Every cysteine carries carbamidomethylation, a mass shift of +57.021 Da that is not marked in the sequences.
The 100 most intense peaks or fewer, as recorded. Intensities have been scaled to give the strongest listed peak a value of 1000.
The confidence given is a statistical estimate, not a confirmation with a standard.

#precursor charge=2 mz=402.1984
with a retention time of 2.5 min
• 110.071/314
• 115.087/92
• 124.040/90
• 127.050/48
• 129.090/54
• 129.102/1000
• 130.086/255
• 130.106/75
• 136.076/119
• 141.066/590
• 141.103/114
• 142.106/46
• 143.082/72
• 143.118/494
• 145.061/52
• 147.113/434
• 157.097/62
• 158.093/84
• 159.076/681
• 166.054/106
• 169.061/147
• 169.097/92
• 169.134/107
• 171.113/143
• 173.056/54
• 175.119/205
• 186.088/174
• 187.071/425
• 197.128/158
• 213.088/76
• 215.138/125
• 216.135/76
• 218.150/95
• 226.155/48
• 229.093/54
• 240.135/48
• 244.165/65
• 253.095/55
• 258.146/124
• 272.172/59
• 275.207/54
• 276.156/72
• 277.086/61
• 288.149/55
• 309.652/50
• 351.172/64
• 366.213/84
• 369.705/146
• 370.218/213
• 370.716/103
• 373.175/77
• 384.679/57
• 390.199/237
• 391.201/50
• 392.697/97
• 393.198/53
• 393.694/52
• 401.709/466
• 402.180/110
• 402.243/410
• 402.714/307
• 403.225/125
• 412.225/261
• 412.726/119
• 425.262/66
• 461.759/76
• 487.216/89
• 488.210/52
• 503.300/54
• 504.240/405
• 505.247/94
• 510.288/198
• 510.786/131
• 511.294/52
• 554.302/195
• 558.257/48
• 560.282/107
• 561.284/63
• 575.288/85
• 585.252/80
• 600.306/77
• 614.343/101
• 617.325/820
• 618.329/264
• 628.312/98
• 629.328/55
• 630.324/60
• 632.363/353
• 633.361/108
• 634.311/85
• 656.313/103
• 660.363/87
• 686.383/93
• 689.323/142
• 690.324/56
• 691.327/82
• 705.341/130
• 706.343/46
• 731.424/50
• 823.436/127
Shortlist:
  GELNNEK	95%
Modifications: none; Elemental formula: C32H54N10O14; Backbone bonds with an ion: 5 of 6; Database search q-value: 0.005; Residues the ladder does not order: G1-E2
Assigned peaks:
mz,ion
147.113,y1
276.156,y2
390.199,y3
504.240,y4
617.325,y5
187.071,b2
129.102,y1-H2O
130.086,y1-NH3
258.146,y2-H2O
373.175,y3-NH3
487.216,y4-NH3
169.061,b2-H2O
159.076,a2
130.106,y1-H2O M+1
391.201,y3 M+1
505.247,y4 M+1
618.329,y5 M+1

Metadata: Material from Scophthalmus maximus was analysed. Sample details: material: liver lipid droplets; time: 48 hours post-injection; treatment: PBS injection (control). Digested with trypsin. MS instrument: Q Exactive HF | fragmentation: HCD.